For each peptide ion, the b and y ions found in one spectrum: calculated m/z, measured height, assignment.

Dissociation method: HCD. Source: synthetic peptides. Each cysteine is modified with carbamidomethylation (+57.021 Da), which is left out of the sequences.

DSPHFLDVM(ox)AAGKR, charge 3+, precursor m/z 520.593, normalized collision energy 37
175.119: 0.330 = y1 | 180.621: 0.010 = y3^2+
203.066: 0.060 = b2 | 216.140: 0.090 = y4^2+
251.658: 0.070 = y5^2+ | 303.214: 0.040 = y2
325.176: 0.100 = y6^2+ | 349.169: 0.010 = b6^2+
360.235: 0.400 = y3 | 374.710: 0.060 = y7^2+
406.682: 0.030 = b7^2+ | 431.272: 0.590 = y4
432.224: 0.040 = y8^2+ | 437.178: 0.170 = b4
456.217: 0.030 = b8^2+ | 488.766: 0.020 = y9^2+
502.310: 1.000 = y5 | 529.734: 0.020 = b9^2+
562.300: 0.050 = y10^2+ | 584.246: 0.150 = b5
630.830: 0.050 = y11^2+ | 649.345: 0.140 = y6
697.330: 0.120 = b6 | 748.413: 0.030 = y7
812.357: 0.410 = b7 | 863.440: 0.050 = y8
911.426: 0.180 = b8 | 976.524: 0.030 = y9
1123.593: 0.020 = y10

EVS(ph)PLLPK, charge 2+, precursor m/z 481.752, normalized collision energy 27
147.113: 0.100 = y1 | 229.118: 0.040 = b2
244.166: 1.000 = y2 | 284.197: 0.040 = y5^2+
357.250: 0.260 = y3 | 396.117: 0.010 = b3
417.230: 0.010 = y7^2+ | 470.334: 0.060 = y4
567.386: 0.160 = y5 | 606.253: 0.010 = b5
734.385: 0.100 = y6

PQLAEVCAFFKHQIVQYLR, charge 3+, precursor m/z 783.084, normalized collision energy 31
175.119: 0.100 = y1 | 226.119: 1.000 = b2
288.203: 0.020 = y2 | 339.203: 0.300 = b3
410.240: 0.110 = b4 | 451.266: 0.060 = y3
528.801: 0.180 = y8^2+ | 539.282: 0.080 = b5
579.325: 0.080 = y4 | 592.849: 0.050 = y9^2+
638.351: 0.050 = b6 | 666.383: 0.050 = y10^2+
678.393: 0.120 = y5 | 739.917: 0.050 = y11^2+
775.436: 0.050 = y12^2+ | 778.888: 0.030 = b13^2+
791.477: 0.140 = y6 | 798.381: 0.020 = b7
855.451: 0.200 = y13^2+ | 869.419: 0.030 = b8
904.985: 0.220 = y14^2+ | 919.536: 0.220 = y7
969.506: 0.190 = y15^2+ | 1005.025: 0.520 = y16^2+
1056.595: 0.330 = y8 | 1061.567: 0.630 = y17^2+
1125.596: 0.100 = y18^2+ | 1184.690: 0.080 = y9
1331.758: 0.070 = y10 | 1478.827: 0.030 = y11

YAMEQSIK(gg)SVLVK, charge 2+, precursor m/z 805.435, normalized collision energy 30
147.113: 0.360 = y1 | 235.108: 0.920 = b2
246.181: 0.310 = y2 | 359.265: 0.300 = y3
366.148: 0.240 = b3 | 458.334: 0.140 = y4
495.191: 0.280 = b4 | 545.366: 0.490 = y5
558.343: 0.110 = y9^2+ | 622.864: 0.110 = y10^2+
623.249: 0.110 = b5 | 688.384: 0.490 = y11^2+
710.281: 0.070 = b6 | 723.903: 0.190 = y12^2+
787.504: 0.590 = y6 | 823.365: 0.060 = b7
900.588: 0.350 = y7 | 987.620: 1.000 = y8
1065.503: 0.090 = b8 | 1115.678: 0.670 = y9
1244.721: 0.490 = y10 | 1251.604: 0.040 = b10
1364.688: 0.060 = b11 | 1375.761: 0.200 = y11

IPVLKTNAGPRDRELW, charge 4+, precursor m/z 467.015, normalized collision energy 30
205.097: 0.170 = y1 | 211.144: 0.050 = b2
310.213: 0.050 = b3 | 318.181: 0.060 = y2
326.723: 0.020 = b6^2+ | 423.297: 0.060 = b4
437.730: 0.080 = y6^2+ | 447.224: 0.270 = y3
481.588: 0.070 = y12^3+ | 514.767: 0.040 = y8^2+
516.627: 0.020 = b14^3+ | 519.283: 0.240 = y13^3+
551.392: 1.000 = b5 | 552.306: 0.320 = y14^3+
584.657: 0.950 = y15^3+ | 603.325: 0.020 = y4
607.307: 0.080 = y10^2+ | 657.831: 0.320 = y11^2+
718.352: 0.270 = y5 | 721.879: 0.370 = y12^2+
766.482: 0.280 = b7 | 778.421: 0.580 = y13^2+
827.955: 0.100 = y14^2+

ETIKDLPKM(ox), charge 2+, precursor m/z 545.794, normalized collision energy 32
166.053: 1.000 = y1 | 231.098: 0.190 = b2
294.148: 0.210 = y2 | 344.182: 0.030 = b3
374.207: 0.150 = y6^2+ | 391.201: 0.800 = y3
430.749: 0.070 = y7^2+ | 463.271: 0.060 = b8^2+
472.277: 0.060 = b4 | 481.273: 0.080 = y8^2+
504.285: 0.220 = y4 | 587.304: 0.250 = b5
619.312: 0.240 = y5 | 700.388: 0.330 = b6
747.407: 0.390 = y6 | 797.440: 0.060 = b7
860.491: 0.100 = y7 | 925.535: 0.070 = b8

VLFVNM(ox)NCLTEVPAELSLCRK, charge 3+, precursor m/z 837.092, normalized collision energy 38
147.113: 0.040 = y1 | 213.160: 0.530 = b2
303.214: 0.040 = y2 | 360.228: 0.180 = b3
459.297: 0.030 = b4 | 463.245: 0.050 = y3
488.766: 0.020 = y8^2+ | 537.292: 0.140 = y9^2+
576.329: 0.080 = y4 | 663.361: 0.230 = y5
776.445: 0.190 = y6 | 905.487: 0.150 = y7
976.524: 0.160 = y8 | 994.448: 0.030 = b8
1073.577: 1.000 = y9 | 1172.646: 0.110 = y10
1301.688: 0.100 = y11 | 1402.736: 0.110 = y12
1515.820: 0.050 = y13 | 1675.851: 0.020 = y14

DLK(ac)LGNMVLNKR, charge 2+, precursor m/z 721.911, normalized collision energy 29
175.119: 0.090 = y1 | 229.118: 0.090 = b2
303.214: 0.030 = y2 | 399.224: 0.800 = b3
417.257: 0.050 = y3 | 512.308: 0.030 = b4
522.803: 0.100 = y9^2+ | 530.341: 0.100 = y4
607.856: 0.540 = y10^2+ | 629.409: 0.120 = y5
664.398: 0.140 = y11^2+ | 760.450: 0.050 = y6
874.493: 0.140 = y7 | 931.514: 1.000 = y8
1044.598: 0.740 = y9 | 1214.704: 0.090 = y10

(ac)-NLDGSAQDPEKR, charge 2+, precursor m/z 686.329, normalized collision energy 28
175.119: 0.160 = y1 | 270.145: 0.230 = b2
303.214: 0.270 = y2 | 385.172: 0.150 = b3
422.220: 0.060 = y7^2+ | 432.257: 0.020 = y3
442.193: 0.120 = b4 | 465.736: 0.070 = y8^2+
494.246: 0.420 = y9^2+ | 529.225: 0.070 = b5
529.309: 1.000 = y4 | 551.760: 0.190 = y10^2+
600.262: 0.020 = b6 | 608.302: 0.300 = y11^2+
644.336: 0.190 = y5 | 772.395: 0.210 = y6
843.432: 0.250 = y7 | 930.464: 0.140 = y8
987.485: 0.360 = y9 | 1102.512: 0.360 = y10
1215.596: 0.030 = y11

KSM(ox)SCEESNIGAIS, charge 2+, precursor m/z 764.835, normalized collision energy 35
106.050: 0.068 = y1 | 216.134: 0.041 = b2
219.134: 0.685 = y2 | 363.170: 0.110 = b3
434.662: 0.137 = b7^2+ | 450.202: 0.082 = b4
478.178: 0.123 = b8^2+ | 535.200: 0.274 = b9^2+
591.742: 0.356 = b10^2+ | 610.232: 0.068 = b5
620.253: 0.233 = b11^2+ | 739.275: 0.192 = b6
868.318: 0.370 = b7 | 955.350: 0.164 = b8
1069.392: 1.000 = b9 | 1182.477: 0.096 = b10
1239.498: 0.082 = b11 | 1310.535: 0.288 = b12